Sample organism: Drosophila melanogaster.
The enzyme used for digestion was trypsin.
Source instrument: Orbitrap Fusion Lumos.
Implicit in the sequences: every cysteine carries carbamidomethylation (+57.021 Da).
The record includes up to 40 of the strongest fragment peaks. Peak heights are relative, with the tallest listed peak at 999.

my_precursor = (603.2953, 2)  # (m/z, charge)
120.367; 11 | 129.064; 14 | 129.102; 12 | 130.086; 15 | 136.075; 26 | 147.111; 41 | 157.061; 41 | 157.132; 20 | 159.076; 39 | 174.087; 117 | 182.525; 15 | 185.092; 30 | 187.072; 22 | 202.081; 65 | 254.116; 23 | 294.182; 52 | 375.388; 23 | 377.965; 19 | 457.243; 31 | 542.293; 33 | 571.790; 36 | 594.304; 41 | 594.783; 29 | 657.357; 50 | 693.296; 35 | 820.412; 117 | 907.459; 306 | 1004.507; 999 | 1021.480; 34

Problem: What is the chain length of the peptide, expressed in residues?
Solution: 10 residues long.

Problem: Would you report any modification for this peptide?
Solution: The answer is no.

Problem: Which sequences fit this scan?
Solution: NSPSYSLYFK - confident, 99%

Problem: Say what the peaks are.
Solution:
147.111 → y1
294.182 → y2
457.243 → y3
657.357 → y5
820.412 → y6
907.459 → y7
1004.507 → y8
202.081 → b2
129.102 → y1-H2O
130.086 → y1-NH3
174.087 → a2
594.783 → precursor-NH3 2+
185.092 → int(SP)
136.075 → imm(Y)

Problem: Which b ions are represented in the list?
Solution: b2.

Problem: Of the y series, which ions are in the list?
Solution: y1, y2, y3, y5, y6, y7 and y8.

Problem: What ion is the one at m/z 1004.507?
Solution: That peak, m/z 1004.507, is y8: the last 8 residues (PSYSLYFK), charge 1+.